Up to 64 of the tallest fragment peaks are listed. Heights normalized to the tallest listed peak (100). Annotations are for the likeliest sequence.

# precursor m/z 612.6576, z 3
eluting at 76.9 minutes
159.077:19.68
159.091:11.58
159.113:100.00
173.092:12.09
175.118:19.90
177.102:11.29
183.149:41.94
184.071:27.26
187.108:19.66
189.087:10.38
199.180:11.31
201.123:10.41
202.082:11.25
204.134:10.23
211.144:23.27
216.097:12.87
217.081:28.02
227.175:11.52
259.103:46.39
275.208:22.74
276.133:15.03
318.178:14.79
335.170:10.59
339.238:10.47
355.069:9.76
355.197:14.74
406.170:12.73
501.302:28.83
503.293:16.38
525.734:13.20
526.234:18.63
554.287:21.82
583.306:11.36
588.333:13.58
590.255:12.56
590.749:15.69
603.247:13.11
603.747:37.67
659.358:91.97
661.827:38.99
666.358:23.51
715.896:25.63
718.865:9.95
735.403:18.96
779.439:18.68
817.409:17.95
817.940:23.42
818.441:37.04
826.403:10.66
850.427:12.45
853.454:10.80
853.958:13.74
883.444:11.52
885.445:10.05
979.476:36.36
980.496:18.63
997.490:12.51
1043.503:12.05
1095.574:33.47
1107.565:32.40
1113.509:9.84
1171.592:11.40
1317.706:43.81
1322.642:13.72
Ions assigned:
y2 275.208
y4 501.302
y5 588.333
y6 735.403
y7 850.427
y8 979.476
y9 1107.565
y9++ 554.287
y11 1317.706
y11++ 659.358
y12++ 715.896
y14++ 817.940
y15++ 853.454
b2 202.082
b3 259.103
b4 406.170
b2-H2O 184.071
internal AGF 276.133
internal GFI 318.178
internal PIK 339.238
internal PEK 355.197
internal PIKED 583.306
y14++ M+1 818.441
y15++ M+1 853.958
Assignment: (+43.01)-SAGFIPIKEDFSPEKK
Confidence: 0.90
PTMs: carbamylation on the N-terminus
Elemental formula: C84H130N20O26
Precursor error: +2.4 ppm
Explained intensity: 44%
Backbone bonds with an ion: 12 of 15
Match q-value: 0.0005
Protein's organism: Rattus norvegicus

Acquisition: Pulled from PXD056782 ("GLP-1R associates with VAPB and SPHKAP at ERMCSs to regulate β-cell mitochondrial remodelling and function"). The origin of the sample is Rattus norvegicus. The study asks how the activated GLP-1 receptor in pancreatic beta cells links to mitochondrial remodelling. Anti-FLAG co-immunoprecipitates from rat INS-1 832/3 cells stably expressing SNAP/FLAG-tagged human GLP-1R were analysed by label-free LC-MS/MS to define receptor interactors under vehicle versus brief agonist stimulation. Experimental condition: material: beta cell line (insulinoma cells); extract: anti-FLAG co-immunoprecipitate, on-bead tryptic digest. Digestion was done with trypsin. Mass spectrometer Q Exactive, fragmentation HCD.